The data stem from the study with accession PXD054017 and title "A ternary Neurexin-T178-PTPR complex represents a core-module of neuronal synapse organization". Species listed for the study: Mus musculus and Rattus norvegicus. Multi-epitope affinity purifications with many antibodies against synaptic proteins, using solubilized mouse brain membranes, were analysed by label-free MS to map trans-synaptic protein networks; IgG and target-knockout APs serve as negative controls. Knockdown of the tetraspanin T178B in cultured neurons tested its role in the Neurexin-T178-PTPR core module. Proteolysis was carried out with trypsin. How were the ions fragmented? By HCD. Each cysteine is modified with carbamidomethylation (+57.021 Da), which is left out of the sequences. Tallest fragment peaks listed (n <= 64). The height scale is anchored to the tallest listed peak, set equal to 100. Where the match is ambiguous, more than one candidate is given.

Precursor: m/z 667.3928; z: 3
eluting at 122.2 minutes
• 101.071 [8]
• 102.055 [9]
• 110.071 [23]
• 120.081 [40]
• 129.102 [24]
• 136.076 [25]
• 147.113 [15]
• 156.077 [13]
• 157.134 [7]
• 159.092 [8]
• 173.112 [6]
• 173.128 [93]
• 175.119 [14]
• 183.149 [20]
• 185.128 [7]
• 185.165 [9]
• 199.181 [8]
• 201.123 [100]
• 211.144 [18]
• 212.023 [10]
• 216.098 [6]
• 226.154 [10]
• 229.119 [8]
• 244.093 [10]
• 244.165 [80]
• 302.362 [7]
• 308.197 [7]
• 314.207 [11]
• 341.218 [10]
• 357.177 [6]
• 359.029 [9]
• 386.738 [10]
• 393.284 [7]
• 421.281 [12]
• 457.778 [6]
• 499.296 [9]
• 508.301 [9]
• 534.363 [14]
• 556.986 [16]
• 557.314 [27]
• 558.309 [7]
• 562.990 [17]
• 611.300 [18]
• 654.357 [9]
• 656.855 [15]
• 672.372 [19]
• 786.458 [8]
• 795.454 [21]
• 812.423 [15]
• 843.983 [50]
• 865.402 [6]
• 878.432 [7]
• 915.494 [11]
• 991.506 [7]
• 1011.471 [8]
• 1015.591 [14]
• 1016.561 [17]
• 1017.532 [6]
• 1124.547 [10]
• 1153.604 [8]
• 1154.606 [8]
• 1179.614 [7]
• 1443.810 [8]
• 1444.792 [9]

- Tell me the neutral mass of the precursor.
  Neutral mass = 3 × (m/z − 1.00728) = 1999.157 Da.

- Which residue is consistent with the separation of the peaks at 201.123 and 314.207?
  The two peaks differ by 113.084; this matches leucine or isoleucine (L/I), residue mass 113.084.

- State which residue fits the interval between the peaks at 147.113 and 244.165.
  Gap of 97.052 observed, consistent with residue mass 97.053 for proline (P).

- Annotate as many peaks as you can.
  201.12: b2; 173.13: a2; 244.17: y2; 843.98: y16^2; 557.31: y5-18; 129.10: y1-18; 110.07: imm. H; 795.45: y15^2; 183.15: int. LP-28; 672.37: y6; 211.14: int. LP; 562.99: y16^3; 147.11: y1; 534.36: int. PPLII; 421.28: int. LLPP; 314.21: b3; 915.49: y9; 226.15: y2-18; 654.36: y6-18; 1154.61: y11+i; 1153.60: y11; 786.46: y15-18^2; 308.20: int. LPP; 558.31: y5-18+i

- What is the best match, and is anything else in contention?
  1. SLLPPLIIHTAATPMSLPK | 0.99